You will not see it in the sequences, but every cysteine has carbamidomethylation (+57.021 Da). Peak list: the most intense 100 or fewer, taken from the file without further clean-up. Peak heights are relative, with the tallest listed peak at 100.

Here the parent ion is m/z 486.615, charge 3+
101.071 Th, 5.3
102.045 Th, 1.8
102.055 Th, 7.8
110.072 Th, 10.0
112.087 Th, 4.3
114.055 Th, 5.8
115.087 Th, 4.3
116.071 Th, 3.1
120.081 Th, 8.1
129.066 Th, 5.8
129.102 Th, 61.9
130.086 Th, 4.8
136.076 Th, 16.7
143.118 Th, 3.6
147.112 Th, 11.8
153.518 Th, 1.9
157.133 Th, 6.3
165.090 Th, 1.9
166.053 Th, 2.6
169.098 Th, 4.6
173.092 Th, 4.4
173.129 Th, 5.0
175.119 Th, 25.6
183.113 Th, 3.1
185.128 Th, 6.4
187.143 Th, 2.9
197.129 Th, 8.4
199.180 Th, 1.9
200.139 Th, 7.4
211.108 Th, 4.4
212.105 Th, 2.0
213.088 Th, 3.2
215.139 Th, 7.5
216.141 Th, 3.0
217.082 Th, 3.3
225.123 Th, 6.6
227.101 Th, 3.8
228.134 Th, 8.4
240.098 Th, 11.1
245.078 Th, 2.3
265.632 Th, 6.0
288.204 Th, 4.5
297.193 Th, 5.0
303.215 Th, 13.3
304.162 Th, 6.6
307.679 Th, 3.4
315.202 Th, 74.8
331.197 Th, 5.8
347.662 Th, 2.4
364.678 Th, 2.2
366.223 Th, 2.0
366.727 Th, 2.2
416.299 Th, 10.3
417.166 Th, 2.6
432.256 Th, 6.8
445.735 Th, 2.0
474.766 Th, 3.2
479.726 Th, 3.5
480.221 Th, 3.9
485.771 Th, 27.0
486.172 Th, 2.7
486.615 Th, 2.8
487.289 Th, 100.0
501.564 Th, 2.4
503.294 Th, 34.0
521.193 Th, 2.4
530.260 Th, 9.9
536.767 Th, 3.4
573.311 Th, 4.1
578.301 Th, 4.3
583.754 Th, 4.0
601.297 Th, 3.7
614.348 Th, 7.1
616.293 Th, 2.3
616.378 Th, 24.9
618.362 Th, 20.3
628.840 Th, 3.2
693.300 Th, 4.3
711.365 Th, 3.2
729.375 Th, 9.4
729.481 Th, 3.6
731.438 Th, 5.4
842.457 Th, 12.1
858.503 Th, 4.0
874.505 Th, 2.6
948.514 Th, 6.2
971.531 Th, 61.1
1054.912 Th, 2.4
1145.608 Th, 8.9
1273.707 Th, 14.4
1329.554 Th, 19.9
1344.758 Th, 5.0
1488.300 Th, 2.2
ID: IAKSEAELLAEKR, probability 99%
Mods: none
Elemental formula: C63H112N18O21
Calculated monoisotopic mass: 1456.8249 Da
Share of listed intensity explained: 22%
Backbone bonds with an ion: 10 of 12
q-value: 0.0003
Observed mass: 1456.823 Da
Residues the ladder does not order: S4-A6
Annotation: 102.06 imm E, 112.09 imm R-NH3, 157.13 a2, 175.12 y1, 185.13 b2, 303.22 y2, 432.26 y3, 486.62 precursor^3+, 503.29 y4, 573.31 y10^2+, 616.38 y5, 628.84 y11-NH3^2+, 711.37 b7-H2O, 729.38 b7, 842.46 b8, 858.50 y7, 1145.61 y10, 1273.71 y11, 1344.76 y12

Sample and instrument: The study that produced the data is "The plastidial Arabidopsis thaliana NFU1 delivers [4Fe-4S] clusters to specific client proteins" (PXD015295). The biological source of the sample is Arabidopsis thaliana. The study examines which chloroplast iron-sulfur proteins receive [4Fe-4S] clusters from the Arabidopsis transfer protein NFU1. Conditions of this sample: material: seedlings; time: 14 days; extract: anti-GFP co-immunoprecipitate. Digested with trypsin. Acquisition instrument: Q Exactive. Fragment peaks have been charge-reduced to 1+ wherever their charge could be determined.